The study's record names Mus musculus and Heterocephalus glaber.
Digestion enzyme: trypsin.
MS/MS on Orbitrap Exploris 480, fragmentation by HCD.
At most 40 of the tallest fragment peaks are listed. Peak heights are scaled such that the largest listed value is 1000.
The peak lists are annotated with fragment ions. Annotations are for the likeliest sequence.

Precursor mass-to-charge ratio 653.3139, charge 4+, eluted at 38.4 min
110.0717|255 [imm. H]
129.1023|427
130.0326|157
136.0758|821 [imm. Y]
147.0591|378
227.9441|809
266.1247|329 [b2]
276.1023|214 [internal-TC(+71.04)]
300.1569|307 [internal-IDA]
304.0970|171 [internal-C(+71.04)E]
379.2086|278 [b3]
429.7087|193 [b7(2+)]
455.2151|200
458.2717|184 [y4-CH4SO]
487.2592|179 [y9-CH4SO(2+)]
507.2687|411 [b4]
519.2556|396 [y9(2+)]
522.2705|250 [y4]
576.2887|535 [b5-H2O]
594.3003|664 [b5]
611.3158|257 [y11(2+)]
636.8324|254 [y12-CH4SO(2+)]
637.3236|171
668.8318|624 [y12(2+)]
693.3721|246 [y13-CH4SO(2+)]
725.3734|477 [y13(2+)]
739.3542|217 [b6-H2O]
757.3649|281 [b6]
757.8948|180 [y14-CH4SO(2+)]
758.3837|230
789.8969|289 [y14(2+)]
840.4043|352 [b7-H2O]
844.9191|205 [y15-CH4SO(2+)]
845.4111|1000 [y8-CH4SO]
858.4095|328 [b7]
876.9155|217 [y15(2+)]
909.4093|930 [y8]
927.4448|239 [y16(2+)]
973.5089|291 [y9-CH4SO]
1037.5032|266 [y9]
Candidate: HQIQSYTC(+71.04)EIDALKGTNDSLM(+15.99)R
Confidence: fairly high
Modified residues: propionamide on C8 and oxidation on M21
Molecular formula: C108H176N32O39S2
Theoretical neutral mass: 2609.2214 Da
Error: +2.0 ppm
Explained intensity: 83%
Bonds covered: 13 of 21
Observed mass: 2609.226 Da
Order not fixed by the main ion series: H1-Q2, A12-L13, G15-D18, S19-R22